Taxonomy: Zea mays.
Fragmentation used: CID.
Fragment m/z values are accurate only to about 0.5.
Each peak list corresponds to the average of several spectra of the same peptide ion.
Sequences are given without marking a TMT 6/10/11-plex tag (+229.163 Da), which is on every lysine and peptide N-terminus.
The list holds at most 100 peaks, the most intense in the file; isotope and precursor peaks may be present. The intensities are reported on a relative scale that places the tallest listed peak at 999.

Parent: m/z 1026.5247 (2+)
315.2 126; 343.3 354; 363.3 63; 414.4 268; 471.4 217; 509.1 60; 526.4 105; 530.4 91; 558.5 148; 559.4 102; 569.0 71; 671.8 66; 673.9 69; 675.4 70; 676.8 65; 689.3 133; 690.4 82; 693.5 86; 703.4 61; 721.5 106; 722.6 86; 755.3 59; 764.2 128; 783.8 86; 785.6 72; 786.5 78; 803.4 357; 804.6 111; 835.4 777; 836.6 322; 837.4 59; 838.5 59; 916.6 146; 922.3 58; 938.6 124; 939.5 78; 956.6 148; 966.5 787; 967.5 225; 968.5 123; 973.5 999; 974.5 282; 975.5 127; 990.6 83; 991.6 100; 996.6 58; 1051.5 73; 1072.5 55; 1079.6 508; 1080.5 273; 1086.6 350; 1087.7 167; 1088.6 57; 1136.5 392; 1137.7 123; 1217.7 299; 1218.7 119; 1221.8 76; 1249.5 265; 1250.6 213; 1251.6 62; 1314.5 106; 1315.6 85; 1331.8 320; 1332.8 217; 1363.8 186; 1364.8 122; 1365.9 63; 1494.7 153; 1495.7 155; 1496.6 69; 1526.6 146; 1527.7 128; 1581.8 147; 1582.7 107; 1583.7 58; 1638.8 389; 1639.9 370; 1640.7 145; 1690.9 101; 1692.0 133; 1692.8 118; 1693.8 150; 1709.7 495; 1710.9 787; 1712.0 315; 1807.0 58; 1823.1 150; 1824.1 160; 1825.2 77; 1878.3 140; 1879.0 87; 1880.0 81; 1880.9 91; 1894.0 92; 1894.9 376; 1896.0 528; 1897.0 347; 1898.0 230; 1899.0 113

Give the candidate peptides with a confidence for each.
{"LAGSYNMLGLNYYTSR": "99%"}

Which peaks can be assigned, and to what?
315.2 is a1+; 343.3 is b1+; 363.3 is y3+; 414.4 is b2+; 471.4 is b3+; 509.1 is y4-NH3+; 526.4 is y4+; 530.4 is a4+; 558.5 is b4+; 689.3 is y5+; 693.5 is a5+; 703.4 is b5-H2O+; 721.5 is b5+; 785.6 is y6-H2O+; 786.5 is y6-NH3+; 803.4 is y6+; 804.6 is y6+ M+1; 835.4 is b6+; 836.6 is b6+ M+1; 916.6 is y7+; 938.6 is a7+; 966.5 is b7+; 967.5 is b7+ M+1; 973.5 is y8+; 974.5 is y8+ M+1; 1051.5 is a8+; 1079.6 is b8+; 1080.5 is b8+ M+1; 1086.6 is y9+; 1087.7 is y9+ M+1; 1136.5 is b9+; 1137.7 is b9+ M+1; 1217.7 is y10+; 1218.7 is y10+ M+1; 1221.8 is a10+; 1331.8 is y11+; 1332.8 is y11+ M+1; 1363.8 is b11+; 1364.8 is b11+ M+1; 1494.7 is y12+; 1495.7 is y12+ M+1; 1581.8 is y13+; 1582.7 is y13+ M+1; 1638.8 is y14+; 1639.9 is y14+ M+1; 1709.7 is y15+

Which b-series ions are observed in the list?
b1, b2, b3, b4, b5, b6, b7, b8, b9 and b11.

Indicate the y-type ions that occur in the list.
y3, y4, y5, y6, y7, y8, y9, y10, y11, y12, y13, y14 and y15.